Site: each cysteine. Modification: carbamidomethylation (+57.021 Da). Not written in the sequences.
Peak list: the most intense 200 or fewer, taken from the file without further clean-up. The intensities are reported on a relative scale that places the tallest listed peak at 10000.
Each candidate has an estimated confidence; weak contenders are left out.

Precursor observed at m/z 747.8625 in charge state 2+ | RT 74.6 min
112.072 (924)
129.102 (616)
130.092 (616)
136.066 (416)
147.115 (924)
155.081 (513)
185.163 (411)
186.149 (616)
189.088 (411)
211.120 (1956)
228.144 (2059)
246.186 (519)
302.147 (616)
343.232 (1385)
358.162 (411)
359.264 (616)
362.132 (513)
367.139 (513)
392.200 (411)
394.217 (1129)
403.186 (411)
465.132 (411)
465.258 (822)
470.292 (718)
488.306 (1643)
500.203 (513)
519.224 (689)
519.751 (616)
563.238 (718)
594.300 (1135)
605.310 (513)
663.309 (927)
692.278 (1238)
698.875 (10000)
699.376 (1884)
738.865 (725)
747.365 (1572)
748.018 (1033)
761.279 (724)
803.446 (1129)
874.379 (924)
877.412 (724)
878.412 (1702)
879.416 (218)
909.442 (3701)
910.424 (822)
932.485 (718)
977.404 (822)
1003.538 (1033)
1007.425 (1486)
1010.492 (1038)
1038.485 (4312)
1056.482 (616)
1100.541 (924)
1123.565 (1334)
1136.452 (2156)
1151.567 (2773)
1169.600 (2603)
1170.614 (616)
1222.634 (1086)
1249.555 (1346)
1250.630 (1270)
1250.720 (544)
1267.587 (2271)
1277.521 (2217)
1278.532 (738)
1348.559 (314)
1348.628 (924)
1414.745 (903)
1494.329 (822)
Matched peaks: y_1 +K (147.115), y_2 +V (246.186), y_3 +L (359.264), y_4 +E (488.306), y_7 +SLD (803.446), y_8 +E (932.485), y_9 +A (1003.538), y_11 +PS(+79.97) (1267.587), b_2 +AR (228.144), b_5 +PS(+79.97)A (563.238), b_6 +E (692.278), b_9 +SLD (1007.425), b_10 +E (1136.452), b_11 +L (1249.555), b_12 +V (1348.628), y_1-18 (129.102), y_4-18 (470.292), y_11-98 (1169.600), b_2-17 (211.120), b_4-98 (394.217), b_5-98 (465.258), b_6-98 (594.300), b_8-18 (874.379), b_9-98 (909.442), b_10-98 (1038.485), b_10-98(2+) (519.751), b_11-98 (1151.567), b_12-98 (1250.630), precursor-98(2+) (698.875), precursor-18(2+) (738.865), internal-LDE (358.162), precursor-98(2+) isotope (699.376)
Top candidate: ARPS(+79.97)AESLDELVK
Posterior probability: 0.99
Could also be: none
Chemical formula: C60H104N17O25P
Calculated mass: 1493.7127 Da
Mass error: -1.5 ppm
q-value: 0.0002
Order not fixed by the main ion series: A1-R2, P3-S4, S7-D9

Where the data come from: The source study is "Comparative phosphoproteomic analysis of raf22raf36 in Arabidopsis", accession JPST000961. The sample derives from Arabidopsis thaliana. Digestion of the proteins employed trypsin. Measurements were performed with TripleTOF 5600 as the instrument.